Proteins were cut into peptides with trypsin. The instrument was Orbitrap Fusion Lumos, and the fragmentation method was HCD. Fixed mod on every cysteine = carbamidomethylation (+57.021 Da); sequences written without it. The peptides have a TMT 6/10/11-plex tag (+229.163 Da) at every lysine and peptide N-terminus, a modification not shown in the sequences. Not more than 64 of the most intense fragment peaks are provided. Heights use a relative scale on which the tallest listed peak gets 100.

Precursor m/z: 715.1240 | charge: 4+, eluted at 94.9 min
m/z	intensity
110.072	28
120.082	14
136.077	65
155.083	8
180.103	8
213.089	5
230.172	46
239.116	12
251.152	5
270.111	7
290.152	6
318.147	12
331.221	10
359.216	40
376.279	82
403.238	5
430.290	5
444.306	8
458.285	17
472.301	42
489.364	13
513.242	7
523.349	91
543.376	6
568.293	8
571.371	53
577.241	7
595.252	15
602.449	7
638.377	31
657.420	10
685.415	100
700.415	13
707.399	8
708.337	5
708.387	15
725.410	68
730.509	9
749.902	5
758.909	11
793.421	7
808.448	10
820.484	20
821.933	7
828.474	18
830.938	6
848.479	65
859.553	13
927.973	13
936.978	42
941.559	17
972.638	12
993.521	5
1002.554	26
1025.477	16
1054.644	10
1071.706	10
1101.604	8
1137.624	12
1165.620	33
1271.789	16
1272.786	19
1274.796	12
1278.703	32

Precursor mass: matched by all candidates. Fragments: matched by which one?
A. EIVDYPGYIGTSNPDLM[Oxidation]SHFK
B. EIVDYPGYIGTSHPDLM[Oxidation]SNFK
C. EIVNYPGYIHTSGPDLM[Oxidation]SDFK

Answer: C, EIVNYPGYIHTSGPDLM[Oxidation]SDFK. Ion matches (b and y): 6 for A, 6 for B and 17 for C.

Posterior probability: 0.99
Fragment ions: 685.42 [b4] | 523.35 [y2] | 376.28 [y1] | 725.41 [y4] | 136.08 [Imm-Y] | 848.48 [b5] | 571.37 [b3] | 230.17 [intact tag] | 936.98 [b15++] | 472.30 [b2] | 359.22 [b1] | 1165.62 [b8] | 1278.70 [b9] | 638.38 [y3] | 110.07 [Imm-H] | 1002.55 [b7] | 820.48 [a5] | 708.39 [b10++] | 120.08 [Imm-F] | 927.97 [b15-H2O++] | 1137.62 [a8] | 239.12 [internal HT] | 318.15 [internal YPG] | 758.91 [b11++] | 331.22 [a1] | 657.42 [a4] | 808.45 [y5-CH4SO] | 444.31 [a2] | 707.40 [y4-H2O] | 155.08 [internal PG] | 568.29 [internal PGYIH] | 821.93 [b13-H2O++] | 793.42 [b12-H2O++] | 270.11 [internal GPD] | 543.38 [a3] | 830.94 [b13++] | 749.90 [b11-H2O++] | 213.09 [internal PD] | 251.15 [internal IH] | 993.52 [b16++]